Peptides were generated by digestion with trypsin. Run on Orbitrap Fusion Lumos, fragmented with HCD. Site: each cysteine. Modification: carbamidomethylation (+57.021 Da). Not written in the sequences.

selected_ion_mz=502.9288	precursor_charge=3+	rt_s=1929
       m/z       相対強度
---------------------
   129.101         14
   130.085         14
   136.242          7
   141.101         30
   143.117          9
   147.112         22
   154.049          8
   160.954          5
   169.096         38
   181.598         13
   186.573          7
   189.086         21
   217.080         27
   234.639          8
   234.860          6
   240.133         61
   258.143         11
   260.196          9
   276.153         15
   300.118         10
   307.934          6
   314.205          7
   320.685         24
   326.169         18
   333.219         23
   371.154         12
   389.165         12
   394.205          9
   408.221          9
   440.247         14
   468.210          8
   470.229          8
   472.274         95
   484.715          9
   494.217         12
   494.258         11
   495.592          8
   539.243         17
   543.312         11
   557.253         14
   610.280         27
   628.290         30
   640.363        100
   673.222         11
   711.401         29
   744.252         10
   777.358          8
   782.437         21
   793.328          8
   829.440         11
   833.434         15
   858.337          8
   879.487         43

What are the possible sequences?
{"SETAPAAPAAPAPVEK": "99%"}

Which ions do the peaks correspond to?
y1-18 at 129.10 | y1-17 at 130.09 | int AP-28 at 141.10 | y1 at 147.11 | int AP at 169.10 | a2 at 189.09 | b2 at 217.08 | int APA at 240.13 | y2-18 at 258.14 | y2 at 276.15 | b3-18 at 300.12 | y6^2 at 320.69 | int PVE at 326.17 | b4-18 at 371.15 | b4 at 389.17 | int PAAPA at 408.22 | y9^2 at 440.25 | b5-18 at 468.21 | y4 at 472.27 | int PAPVE at 494.26 | b6-18 at 539.24 | y5 at 543.31 | b6 at 557.25 | b7-18 at 610.28 | b7 at 628.29 | y6 at 640.36 | y7 at 711.40 | y8 at 782.44 | y9 at 879.49

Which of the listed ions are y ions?
y1, y2, y4, y5, y6, y7, y8 and y9.

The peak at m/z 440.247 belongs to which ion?
At m/z 440.247 the ion is y9^2, which denotes the last 9 residues (PAAPAPVEK), charge 2+.